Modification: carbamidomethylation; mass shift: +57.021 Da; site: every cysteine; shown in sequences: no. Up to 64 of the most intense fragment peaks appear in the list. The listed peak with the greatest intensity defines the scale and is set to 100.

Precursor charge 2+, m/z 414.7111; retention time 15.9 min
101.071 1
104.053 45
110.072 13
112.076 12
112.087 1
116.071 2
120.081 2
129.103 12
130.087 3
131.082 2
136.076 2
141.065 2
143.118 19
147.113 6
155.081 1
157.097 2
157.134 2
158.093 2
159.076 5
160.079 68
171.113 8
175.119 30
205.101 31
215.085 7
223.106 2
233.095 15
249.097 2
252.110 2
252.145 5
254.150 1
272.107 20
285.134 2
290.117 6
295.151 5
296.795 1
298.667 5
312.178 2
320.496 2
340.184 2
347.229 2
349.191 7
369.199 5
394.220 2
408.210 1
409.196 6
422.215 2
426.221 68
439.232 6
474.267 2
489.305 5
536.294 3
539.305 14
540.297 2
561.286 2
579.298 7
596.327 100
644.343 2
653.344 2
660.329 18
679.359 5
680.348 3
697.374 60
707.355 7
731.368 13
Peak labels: 596.327 (y6); 426.221 (y4); 697.374 (y7); 104.053 (immonium M); 205.101 (a2); 175.119 (y1); 272.107 (b3-H2O); 143.118 (internal-GL-CO); 233.095 (b2); 539.305 (y5); 110.072 (immonium H); 171.113 (internal-GL); 579.298 (y6-NH3); 349.191 (y7++); 215.085 (b2-H2O); 290.117 (b3); 409.196 (y4-NH3); 369.199 (y3); 159.076 (internal-TG); 298.667 (y6++); 295.151 (y2-NH3); 679.359 (y7-H2O); 680.348 (y7-NH3); 312.178 (y2); 158.093 (y1-NH3); 252.110 (internal-GGH); 141.065 (internal-TG-H2O); 340.184 (y7-H2O++); 131.082 (internal-TG-CO); 112.087 (immonium R-NH3); 408.210 (y4-H2O)
Proposed sequence: MTGLGGHR
Match confidence: very high
Modified residues: none; Chemical formula: C33H57N13O10S; Intensity explained: 72%; Protein: Phosphoserine aminotransferase (serC, A0AAP7NA85); Measured neutral mass: 827.408 Da; Residues whose order the peaks leave open: none

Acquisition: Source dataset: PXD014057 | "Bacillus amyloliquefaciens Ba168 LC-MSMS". Sample origin: Bacillus amyloliquefaciens. Sample details: strain: Ba168 (CGMCC 6462); material: culture supernatant proteins; medium: inorganic nitrogen medium (glucose, ammonium sulfate); time: 72 h; extract: ammonium sulfate precipitate, tryptic digest. Digest: trypsin. Data acquired on Q Exactive.